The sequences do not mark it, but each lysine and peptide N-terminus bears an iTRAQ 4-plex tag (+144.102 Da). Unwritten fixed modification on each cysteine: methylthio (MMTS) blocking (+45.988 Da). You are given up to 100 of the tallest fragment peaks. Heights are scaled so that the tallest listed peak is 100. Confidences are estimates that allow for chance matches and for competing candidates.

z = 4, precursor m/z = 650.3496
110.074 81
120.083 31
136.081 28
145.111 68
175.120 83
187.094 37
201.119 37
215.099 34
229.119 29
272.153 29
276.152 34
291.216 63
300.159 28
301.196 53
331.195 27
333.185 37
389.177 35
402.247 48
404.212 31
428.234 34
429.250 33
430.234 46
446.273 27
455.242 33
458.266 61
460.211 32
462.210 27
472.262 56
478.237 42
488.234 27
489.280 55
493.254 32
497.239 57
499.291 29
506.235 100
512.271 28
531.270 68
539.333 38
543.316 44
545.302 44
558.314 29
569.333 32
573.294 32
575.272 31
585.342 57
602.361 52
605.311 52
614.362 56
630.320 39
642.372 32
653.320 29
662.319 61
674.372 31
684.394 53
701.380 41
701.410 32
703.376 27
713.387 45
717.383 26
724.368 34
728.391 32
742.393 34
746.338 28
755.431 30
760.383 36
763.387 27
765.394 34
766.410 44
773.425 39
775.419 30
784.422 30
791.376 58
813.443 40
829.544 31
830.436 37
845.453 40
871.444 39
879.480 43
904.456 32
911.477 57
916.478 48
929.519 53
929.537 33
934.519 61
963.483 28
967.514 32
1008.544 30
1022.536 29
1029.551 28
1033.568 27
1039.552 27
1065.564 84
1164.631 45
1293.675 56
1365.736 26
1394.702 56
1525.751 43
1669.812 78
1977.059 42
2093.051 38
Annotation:
b3	506.235
y1	175.120
b5	662.319
b6	791.376
y5-NH3	585.342
y4-NH3	472.262
y4	489.280
y5	602.361
b4	605.311
y3	402.247
y13++	713.387
y18-NH3	1977.059
a3	478.237
y7-NH3	813.443
b1	276.152
y8	929.537
b12++	728.391
b7	904.456
b3-H2O	488.234
Putative peptide: MTEVGELLRPQGVDVEVISARR, 99%
Calculated mass: 2597.4081 Da; Intensity explained: 23%; Backbone bonds with an ion: 13 of 21; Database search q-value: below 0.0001; Protein's organism: Acidithiobacillus ferrooxidans; Order taken from the database: T2-E3, L8-R9, P10-G12, V13-D14, V15-V17, A20-R21

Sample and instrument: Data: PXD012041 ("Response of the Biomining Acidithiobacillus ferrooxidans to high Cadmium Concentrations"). Organism(s): Acidithiobacillus ferrooxidans ATCC 53993. Experimental condition: strain: ATCC 53993; material: cells; itraq mix: control (114), adapted to 100 mM CdSO4 (115), 60 min shock in 75 mM CdSO4 (116). Peptides were produced with trypsin as the protease. MS instrument: TripleTOF 5600.